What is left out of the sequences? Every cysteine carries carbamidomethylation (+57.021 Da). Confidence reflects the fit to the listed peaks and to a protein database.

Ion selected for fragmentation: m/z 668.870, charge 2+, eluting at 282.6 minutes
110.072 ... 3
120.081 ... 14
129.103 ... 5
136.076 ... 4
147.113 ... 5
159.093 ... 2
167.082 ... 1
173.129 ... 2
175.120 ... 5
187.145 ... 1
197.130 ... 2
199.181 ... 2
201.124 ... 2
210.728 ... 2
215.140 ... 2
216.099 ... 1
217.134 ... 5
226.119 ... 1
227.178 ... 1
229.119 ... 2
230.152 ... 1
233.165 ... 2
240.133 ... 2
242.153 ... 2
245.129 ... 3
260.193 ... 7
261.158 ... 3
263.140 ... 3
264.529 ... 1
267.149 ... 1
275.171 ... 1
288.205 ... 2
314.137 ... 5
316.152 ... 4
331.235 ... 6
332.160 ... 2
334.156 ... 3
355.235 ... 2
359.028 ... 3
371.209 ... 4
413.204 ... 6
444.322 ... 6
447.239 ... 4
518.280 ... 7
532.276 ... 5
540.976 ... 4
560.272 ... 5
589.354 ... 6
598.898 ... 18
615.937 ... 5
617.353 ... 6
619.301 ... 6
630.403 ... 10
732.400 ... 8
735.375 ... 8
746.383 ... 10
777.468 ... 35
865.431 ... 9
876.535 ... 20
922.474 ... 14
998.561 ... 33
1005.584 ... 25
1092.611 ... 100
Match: FPSEVFWLALK, probability 99%
Source protein: RING-type E3 ubiquitin transferase (BN1205_079755, V5BD48) | Location: 457-467 | Organism: Toxoplasma gondii | Order taken from the database: F1-P2, A9-L10
What each peak is:
147.113 → y1 +K
331.235 → y3 +AL
444.322 → y4 +L
630.403 → y5 +W
777.468 → y6 +F
876.535 → y7 +V
1005.584 → y8 +E
1092.611 → y9 +S
245.129 → b2 +FP
332.160 → b3 +S
560.272 → b5 +EV
129.103 → y1-18
217.134 → a2
532.276 → a5
201.124 → int. EV-28
229.119 → int. EV
314.137 → int. PSE
316.152 → int. SEV
334.156 → int. FW
371.209 → int. WLA
413.204 → int. PSEV
447.239 → int. FWL
518.280 → int. FWLA
120.081 → F immonium
159.093 → W immonium

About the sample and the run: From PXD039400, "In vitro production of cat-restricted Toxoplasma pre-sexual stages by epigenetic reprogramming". Species listed for the study: Homo sapiens and Toxoplasma gondii RH. The study tests whether the transcription factors AP2XII-1 and AP2XI-2 repress merozoite genes in Toxoplasma tachyzoites. Human fibroblasts were infected with an RH strain in which both factors carry auxin-inducible degrons. The cells were treated with indole-3-acetic acid for 24, 32 or 48 h or mock-treated, and whole-proteome changes were measured in three biological replicates per condition. The sample: strain: RH AP2XII-1 mAID / AP2XI-2 mAID; material: infected human foreskin fibroblast cells; genotype: AP2XII-1 and AP2XI-2 conditional double knockdown (auxin-inducible degron); treatment: indole-3-acetic acid (AP2 depletion); time: 48 h; medium: DMEM with 10% fetal bovine serum. Protease: trypsin. Spectra from Q Exactive HF.